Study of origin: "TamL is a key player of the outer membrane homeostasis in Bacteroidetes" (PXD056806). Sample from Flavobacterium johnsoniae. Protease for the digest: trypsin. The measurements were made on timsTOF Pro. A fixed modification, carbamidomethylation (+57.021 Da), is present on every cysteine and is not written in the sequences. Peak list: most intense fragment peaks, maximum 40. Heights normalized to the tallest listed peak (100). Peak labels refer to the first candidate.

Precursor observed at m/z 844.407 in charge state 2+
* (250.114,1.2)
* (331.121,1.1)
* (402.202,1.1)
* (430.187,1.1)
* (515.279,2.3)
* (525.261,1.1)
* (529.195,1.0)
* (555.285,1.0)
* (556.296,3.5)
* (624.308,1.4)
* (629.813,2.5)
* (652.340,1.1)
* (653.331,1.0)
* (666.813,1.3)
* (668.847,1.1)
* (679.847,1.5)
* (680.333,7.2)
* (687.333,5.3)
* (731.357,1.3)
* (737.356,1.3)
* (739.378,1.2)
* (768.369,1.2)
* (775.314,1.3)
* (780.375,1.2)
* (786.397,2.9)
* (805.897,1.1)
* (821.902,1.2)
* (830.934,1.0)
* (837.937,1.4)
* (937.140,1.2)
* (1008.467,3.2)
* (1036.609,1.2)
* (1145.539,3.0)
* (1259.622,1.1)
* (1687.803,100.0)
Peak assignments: 556.296 = y4, 687.333 = y5, 1008.467 = y8, 1145.539 = y9, 629.813 = y10 2+, 331.121 = b3, 430.187 = b4, 680.333 = b6, 525.261 = b5-H2O, 652.340 = a6, 1687.803 = parent
Candidate: SQDVLHSAYMPHFR
Reliability: probable, 90%
Other contenders: none found
Modified residues: none
Molecular formula: C75H110N22O21S
Theoretical neutral mass: 1686.7937 Da
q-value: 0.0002
Residues the ladder does not order: S1-D3, S7-Y9, P11-R14